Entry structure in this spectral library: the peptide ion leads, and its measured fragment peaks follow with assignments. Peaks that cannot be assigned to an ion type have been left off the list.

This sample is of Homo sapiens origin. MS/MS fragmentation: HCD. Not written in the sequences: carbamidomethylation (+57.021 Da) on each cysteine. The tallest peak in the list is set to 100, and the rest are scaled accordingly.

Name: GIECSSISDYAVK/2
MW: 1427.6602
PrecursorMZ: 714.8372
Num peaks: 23
102.06 16 immonium E
129.10 13 y1-H2O
130.09 9 y1-NH3
133.04 9 immonium C(cam)
136.08 9 immonium Y
143.12 100 a2
147.11 22 y1
171.11 54 b2
246.18 11 y2
272.07 14 internal EC-H2O
290.08 15 internal EC
300.15 15 b3
317.22 11 y3
437.17 10 internal SDYA
480.28 19 y4
595.31 8 y5
682.34 53 y6
795.42 21 y7
882.46 34 y8
969.49 50 y9
1129.52 30 y10
1240.56 6 y11-H2O
1258.56 15 y11
Estimated probability: 99%

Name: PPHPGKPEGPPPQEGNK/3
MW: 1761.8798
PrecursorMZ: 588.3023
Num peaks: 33
110.07 90 immonium H
127.09 36 internal PG-CO
129.10 64 y1-H2O
147.11 21 y1
155.08 24 internal PG
186.12 9 internal GK
195.11 21 b2
207.12 8 internal PH-CO
226.12 31 internal PQ
227.10 9 internal PE
235.12 58 internal PH
244.13 17 y2-NH3
283.18 27 internal PGK
318.18 9 y3
332.17 21 b3
385.20 17 y7^2
433.72 25 y8^2
497.76 19 b10^2
523.60 45 y15^3
546.29 16 b11^2
555.95 10 y16^3
566.29 16 internal PGKPEG
575.28 9 y5
614.34 7 b6
658.84 8 b13^2
672.33 44 y6
716.36 100 y14^2
769.38 72 y7
775.89 9 y15-H2O^2
866.44 21 y8
897.46 21 b9
923.46 35 y9
1149.55 33 y11
Estimated probability: 99%

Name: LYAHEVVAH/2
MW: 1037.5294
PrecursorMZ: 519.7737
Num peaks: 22
110.07 54 immonium H
136.08 37 immonium Y
156.08 100 y1
209.10 23 y2-H2O
227.11 28 y2
249.16 56 a2
277.16 28 b2
326.18 12 y3
338.15 14 internal AHE
346.18 44 y6^2
381.70 41 y7^2
425.25 15 y4
437.21 14 internal AHEV
463.23 30 y8^2
536.28 32 y5-H2O
554.30 26 y5
614.29 19 b5
691.35 21 y6
713.36 19 b6
762.39 26 y7
812.43 15 b7
883.47 11 b8
Estimated probability: 99%

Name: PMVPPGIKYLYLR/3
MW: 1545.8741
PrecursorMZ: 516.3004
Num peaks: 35
136.08 20 immonium Y
155.08 22 internal PG
169.13 15 internal VP-CO
175.12 38 y1
195.11 7 internal PP
197.13 11 internal VP
201.11 100 a2
203.12 22 internal MV-CO
229.10 93 b2
231.12 7 internal MV
249.16 10 internal YL-CO
252.13 26 internal PPG
268.17 14 internal PGI
271.18 9 y2-NH3
277.15 9 internal YL
328.17 14 b3
365.22 29 internal PPGI
396.26 6 internal PGIK
425.22 8 b4
434.24 8 y3-NH3
451.27 20 y3
493.31 12 internal PPGIK
551.30 7 a6
561.84 21 y9^2
564.35 35 y4
579.29 10 b6
610.36 24 y10^2
664.38 7 a7
692.38 6 b7
727.41 75 y5
855.51 45 y6
968.59 6 y7
1025.61 23 y8
1122.66 67 y9
1219.72 12 y10
Estimated probability: 99%